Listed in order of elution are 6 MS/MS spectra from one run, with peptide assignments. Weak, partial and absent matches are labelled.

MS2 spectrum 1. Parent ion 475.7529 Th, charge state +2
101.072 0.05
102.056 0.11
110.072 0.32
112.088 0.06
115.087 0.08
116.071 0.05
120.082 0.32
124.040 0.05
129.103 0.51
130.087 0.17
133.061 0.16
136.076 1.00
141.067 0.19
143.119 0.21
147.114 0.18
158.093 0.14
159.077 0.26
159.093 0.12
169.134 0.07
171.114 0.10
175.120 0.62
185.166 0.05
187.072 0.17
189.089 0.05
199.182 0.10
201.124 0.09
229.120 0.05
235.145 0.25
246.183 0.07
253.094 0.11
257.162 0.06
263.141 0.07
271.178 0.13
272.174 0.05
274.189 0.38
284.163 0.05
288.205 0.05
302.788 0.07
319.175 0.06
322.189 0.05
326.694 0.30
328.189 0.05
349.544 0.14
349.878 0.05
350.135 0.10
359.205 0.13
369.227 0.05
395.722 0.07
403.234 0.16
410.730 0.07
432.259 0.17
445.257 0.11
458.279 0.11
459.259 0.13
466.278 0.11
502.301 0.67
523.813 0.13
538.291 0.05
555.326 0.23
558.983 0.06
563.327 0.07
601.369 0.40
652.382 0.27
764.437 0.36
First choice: GEYVVEVR
How sure: near certain
Fragment matches:
136.076 → imm(Y)
502.301 → y4
175.120 → y1
601.369 → y5
274.189 → y2
764.437 → y6
159.077 → a2
235.145 → int(YV-CO)
187.072 → b2
403.234 → y3
158.093 → y1-NH3
102.056 → imm(E)
350.135 → b3
201.124 → int(VE-CO)
263.141 → int(YV)
112.088 → imm(R-NH3)
257.162 → y2-NH3
229.120 → int(VE)
328.189 → int(VVE)

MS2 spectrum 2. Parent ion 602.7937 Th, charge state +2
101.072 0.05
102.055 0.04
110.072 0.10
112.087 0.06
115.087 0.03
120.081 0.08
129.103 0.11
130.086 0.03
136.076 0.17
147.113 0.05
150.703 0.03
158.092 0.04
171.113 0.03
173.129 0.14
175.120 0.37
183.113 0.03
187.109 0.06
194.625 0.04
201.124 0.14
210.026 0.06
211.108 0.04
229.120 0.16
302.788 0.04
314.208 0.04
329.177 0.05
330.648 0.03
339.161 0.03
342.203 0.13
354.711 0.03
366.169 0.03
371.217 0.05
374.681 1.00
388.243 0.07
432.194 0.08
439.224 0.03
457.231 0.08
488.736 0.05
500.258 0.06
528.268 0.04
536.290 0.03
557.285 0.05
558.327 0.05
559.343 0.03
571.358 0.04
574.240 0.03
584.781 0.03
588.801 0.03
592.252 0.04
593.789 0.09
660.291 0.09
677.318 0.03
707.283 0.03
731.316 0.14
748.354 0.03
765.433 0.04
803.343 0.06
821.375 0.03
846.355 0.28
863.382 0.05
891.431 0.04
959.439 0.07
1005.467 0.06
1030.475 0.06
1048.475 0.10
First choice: [+27.9949]-SLLDAC[+57.0215]EGRR
How sure: very likely
Fragment matches:
374.681 → y6(2+)
175.120 → y1
846.355 → y7-NH3
229.120 → b2
201.124 → a2
342.203 → b3
660.291 → y5-NH3
593.789 → precursor-H2O(2+)
432.194 → y7(2+)
457.231 → b4
959.439 → y8-NH3
388.243 → y3
112.087 → imm(R-NH3)
1030.475 → b9
500.258 → y4-NH3
488.736 → y8(2+)
371.217 → y3-NH3
863.382 → y7
528.268 → b5
314.208 → a3
211.108 → b2-H2O
102.055 → imm(E)
158.092 → y1-NH3
748.354 → y6
366.169 → y6-NH3(2+)
339.161 → y5(2+)
677.318 → y5
330.648 → y5-NH3(2+)
439.224 → b4-H2O

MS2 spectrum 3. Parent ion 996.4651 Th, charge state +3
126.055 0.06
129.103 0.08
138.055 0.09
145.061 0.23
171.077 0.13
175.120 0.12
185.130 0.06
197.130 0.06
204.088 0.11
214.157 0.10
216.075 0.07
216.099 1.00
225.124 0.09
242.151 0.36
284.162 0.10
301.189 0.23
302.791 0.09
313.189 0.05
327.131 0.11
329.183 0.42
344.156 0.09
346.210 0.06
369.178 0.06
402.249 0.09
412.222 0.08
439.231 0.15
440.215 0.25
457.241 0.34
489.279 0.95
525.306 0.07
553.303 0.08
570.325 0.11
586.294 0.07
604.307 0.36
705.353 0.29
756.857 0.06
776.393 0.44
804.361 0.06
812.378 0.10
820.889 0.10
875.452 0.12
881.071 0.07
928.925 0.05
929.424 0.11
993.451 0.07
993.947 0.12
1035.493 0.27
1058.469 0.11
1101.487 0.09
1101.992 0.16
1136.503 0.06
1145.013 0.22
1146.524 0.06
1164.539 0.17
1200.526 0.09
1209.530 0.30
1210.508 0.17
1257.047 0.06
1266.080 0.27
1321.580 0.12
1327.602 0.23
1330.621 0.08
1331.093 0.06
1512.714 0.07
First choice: SGALQIESSEETDQGKYEC[+57.0215]VATN[+0.9840]SAGVR
How sure: near certain
Fragment matches:
216.099 → b3
489.279 → y5
776.393 → y8
329.183 → b4
604.307 → y6
242.151 → int(LQ)
457.241 → b5
1209.530 → y22(2+)
705.353 → y7
1266.080 → y23(2+)
1035.493 → y10
440.215 → b5-NH3
1327.602 → y12
145.061 → b2
301.189 → a4
1145.013 → y21(2+)
1164.539 → y11
1101.992 → y20(2+) M+1
439.231 → b5-H2O
175.120 → y1
1321.580 → y24-NH3(2+)
993.947 → y18(2+) M+1
875.452 → y9
929.424 → y17(2+) M+1
570.325 → b6
820.889 → y15(2+)
214.157 → int(LQ-CO)
812.378 → y15-NH3(2+)
1101.487 → y20(2+)
402.249 → y4
1200.526 → y22-H2O(2+)
553.303 → b6-NH3
993.451 → y18(2+)
1512.714 → y14
586.294 → y6-H2O
1136.503 → y21-NH3(2+)
756.857 → y14(2+)
1146.524 → y11-H2O
1257.047 → y23-H2O(2+)
185.130 → int(AL)
313.189 → int(ALQ)
928.925 → y17(2+)

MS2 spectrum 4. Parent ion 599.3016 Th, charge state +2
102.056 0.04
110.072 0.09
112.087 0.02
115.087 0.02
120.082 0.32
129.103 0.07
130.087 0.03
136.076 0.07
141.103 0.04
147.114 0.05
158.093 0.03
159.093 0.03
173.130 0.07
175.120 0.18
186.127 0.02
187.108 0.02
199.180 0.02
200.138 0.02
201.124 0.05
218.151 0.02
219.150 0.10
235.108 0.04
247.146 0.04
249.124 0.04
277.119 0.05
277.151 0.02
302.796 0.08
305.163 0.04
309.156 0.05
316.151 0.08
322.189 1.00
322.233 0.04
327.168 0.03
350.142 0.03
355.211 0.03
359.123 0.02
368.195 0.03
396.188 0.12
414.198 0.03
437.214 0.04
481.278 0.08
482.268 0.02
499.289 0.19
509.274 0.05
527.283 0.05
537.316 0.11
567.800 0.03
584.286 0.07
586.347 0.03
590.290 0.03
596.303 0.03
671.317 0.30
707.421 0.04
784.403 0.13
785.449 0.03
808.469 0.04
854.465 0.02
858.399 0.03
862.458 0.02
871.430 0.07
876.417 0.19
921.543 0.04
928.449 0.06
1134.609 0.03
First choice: no reliable match

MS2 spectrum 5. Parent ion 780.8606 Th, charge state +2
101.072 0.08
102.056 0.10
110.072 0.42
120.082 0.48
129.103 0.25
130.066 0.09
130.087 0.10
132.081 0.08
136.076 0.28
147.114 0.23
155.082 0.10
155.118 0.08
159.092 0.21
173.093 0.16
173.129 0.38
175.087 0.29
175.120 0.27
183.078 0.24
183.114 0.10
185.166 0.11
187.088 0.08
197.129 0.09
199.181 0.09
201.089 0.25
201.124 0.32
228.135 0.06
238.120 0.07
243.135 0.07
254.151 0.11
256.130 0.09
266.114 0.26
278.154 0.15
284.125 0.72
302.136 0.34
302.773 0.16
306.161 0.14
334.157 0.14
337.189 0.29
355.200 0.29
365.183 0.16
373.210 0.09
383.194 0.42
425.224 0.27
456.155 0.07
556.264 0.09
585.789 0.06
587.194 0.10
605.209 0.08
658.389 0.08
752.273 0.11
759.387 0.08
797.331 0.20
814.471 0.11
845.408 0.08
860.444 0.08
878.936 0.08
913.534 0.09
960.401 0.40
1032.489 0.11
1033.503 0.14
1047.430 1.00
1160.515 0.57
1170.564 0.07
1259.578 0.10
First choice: EATVLSYD[-18.0106]GSMFMK
How sure: toss-up
Other contenders: EATVLSYDGS[-18.0106]MFMK [long shot]
Positional isomers that this scan does not fully resolve.
Fragment matches under the best match:
1047.430 → y9
284.125 → b3-H2O
1160.515 → y10
120.082 → imm(F)
383.194 → b4-H2O
960.401 → y8
173.129 → int(TV-CO)
302.136 → b3
201.124 → int(TV)
136.076 → imm(Y)
425.224 → y3
129.103 → y1-H2O
201.089 → b2
183.078 → b2-H2O
147.114 → y1
797.331 → y7
173.093 → a2
278.154 → y2
1259.578 → y11
130.087 → y1-NH3
183.114 → int(TV-H2O)
102.056 → a1
556.264 → y4

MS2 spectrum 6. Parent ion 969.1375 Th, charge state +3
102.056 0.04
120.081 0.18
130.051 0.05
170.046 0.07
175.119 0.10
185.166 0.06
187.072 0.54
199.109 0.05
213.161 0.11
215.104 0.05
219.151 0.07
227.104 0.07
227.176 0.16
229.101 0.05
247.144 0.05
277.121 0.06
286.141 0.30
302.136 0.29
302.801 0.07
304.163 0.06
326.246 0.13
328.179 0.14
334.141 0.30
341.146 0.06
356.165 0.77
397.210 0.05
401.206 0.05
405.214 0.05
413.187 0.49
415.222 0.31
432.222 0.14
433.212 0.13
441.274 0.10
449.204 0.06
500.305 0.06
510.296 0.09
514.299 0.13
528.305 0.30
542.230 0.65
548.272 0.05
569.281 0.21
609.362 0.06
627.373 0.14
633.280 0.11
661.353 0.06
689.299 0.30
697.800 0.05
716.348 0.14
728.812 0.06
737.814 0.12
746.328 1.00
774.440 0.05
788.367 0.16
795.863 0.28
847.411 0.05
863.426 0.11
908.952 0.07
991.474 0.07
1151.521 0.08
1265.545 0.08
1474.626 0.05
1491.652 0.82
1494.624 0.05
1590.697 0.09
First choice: C[+39.9949]LVGEFVSDVLLVPENC[+57.0215]QFFHQER
How sure: toss-up
Fragment matches:
746.328 → y11(2+)
1491.652 → y11
356.165 → b3
542.230 → b5
187.072 → int(GE)
413.187 → b4
415.222 → int(SDVL)
286.141 → int(VGE)
689.299 → b6
334.141 → int(GEF)
302.136 → int(VSD)
795.863 → y12(2+)
569.281 → y4
120.081 → imm(F)
788.367 → b7
227.176 → int(LL)
716.348 → y5
432.222 → y3
433.212 → int(VGEF)
326.246 → int(VLL)
737.814 → y11-NH3(2+)
863.426 → y6
633.280 → y9(2+)
213.161 → int(LV)
175.119 → y1
441.274 → int(DVLL)
1265.545 → y9
219.151 → int(FV-CO)
908.952 → y14(2+)
991.474 → y7
227.104 → int(PE)
185.166 → int(LV-CO)
449.204 → int(FVSD)
304.163 → y2
277.121 → int(EF)
341.146 → int(PEN)
1474.626 → y11-NH3
401.206 → int(VSDV)
229.101 → a2
247.144 → int(FV)
199.109 → int(PE-CO)
697.800 → y10(2+)
215.104 → int(DV)
102.056 → imm(E)

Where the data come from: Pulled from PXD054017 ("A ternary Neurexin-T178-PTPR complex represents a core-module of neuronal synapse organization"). Species in the dataset: Mus musculus and Rattus norvegicus. Peptides were generated by digestion with trypsin. Fragment ions were generated by HCD.